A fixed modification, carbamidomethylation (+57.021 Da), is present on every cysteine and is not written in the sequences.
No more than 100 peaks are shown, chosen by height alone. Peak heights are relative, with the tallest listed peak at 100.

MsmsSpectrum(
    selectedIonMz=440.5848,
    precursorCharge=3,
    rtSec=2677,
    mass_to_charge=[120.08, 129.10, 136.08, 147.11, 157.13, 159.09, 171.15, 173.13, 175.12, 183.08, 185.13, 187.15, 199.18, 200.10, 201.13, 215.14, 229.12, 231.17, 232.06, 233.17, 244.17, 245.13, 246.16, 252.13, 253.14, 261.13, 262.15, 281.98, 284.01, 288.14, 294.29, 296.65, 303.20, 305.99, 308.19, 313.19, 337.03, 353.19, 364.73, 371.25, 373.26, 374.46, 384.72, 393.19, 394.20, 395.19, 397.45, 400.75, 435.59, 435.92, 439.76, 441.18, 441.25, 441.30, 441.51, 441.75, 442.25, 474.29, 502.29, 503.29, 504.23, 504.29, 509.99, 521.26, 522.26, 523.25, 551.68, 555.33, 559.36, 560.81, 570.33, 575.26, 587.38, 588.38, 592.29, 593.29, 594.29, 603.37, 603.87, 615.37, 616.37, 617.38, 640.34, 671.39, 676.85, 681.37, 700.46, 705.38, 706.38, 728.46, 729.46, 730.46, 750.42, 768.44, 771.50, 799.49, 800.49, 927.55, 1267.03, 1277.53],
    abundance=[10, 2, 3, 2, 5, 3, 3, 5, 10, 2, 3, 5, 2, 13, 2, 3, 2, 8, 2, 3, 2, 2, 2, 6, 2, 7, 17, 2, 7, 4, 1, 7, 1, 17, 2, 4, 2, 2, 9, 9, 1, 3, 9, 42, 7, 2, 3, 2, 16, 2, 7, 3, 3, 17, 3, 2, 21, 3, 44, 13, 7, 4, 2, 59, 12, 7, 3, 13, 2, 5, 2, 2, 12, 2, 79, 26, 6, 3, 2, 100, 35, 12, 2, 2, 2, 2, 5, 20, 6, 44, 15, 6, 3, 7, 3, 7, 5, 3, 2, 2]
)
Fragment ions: LA-28 internal = 157.13, y(1) = 175.12, LA internal = 185.13, TL-28 internal = 187.15, AQ internal = 200.10, TL internal = 215.14, y(2)-17 = 245.13, y(4)-18^2 = 252.13, y(4)^2 = 261.13, y(2) = 262.15, y(5)-17^2 = 288.14, y(5)^2 = 296.65, b(5)^2 = 308.19, y(6)^2 = 353.19, b(6)^2 = 364.73, b(3) = 371.25, y(3) = 393.19, y(3) iso1 = 394.20, a(4) = 474.29, b(4) = 502.29, b(4) iso1 = 503.29, y(4)-17 = 504.23, y(4) = 521.26, y(4) iso1 = 522.26, y(5)-17 = 575.26, a(5) = 587.38, a(5) iso1 = 588.38, y(5) = 592.29, y(5) iso1 = 593.29, y(5) iso2 = 594.29, b(5) = 615.37, b(5) iso1 = 616.37, b(5) iso2 = 617.38, a(6) = 700.46, y(6) = 705.38, y(6) iso1 = 706.38, b(6) = 728.46, b(6) iso1 = 729.46, b(6) iso2 = 730.46, a(7) = 771.50, b(7) = 799.49, b(7) iso1 = 800.49, b(8) = 927.55
Candidates:
1. RTLMLLAQMSR: secure
Modified residues: none
Molecular formula: C55H102N18O15S2
Precursor error: +8.5 ppm
Explained intensity: 74%
Bond coverage: 8 of 10
Measured neutral mass: 1318.733 Da

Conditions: The sample derives from Homo sapiens. Proteins were digested with trypsin. Fragmentation mode: HCD.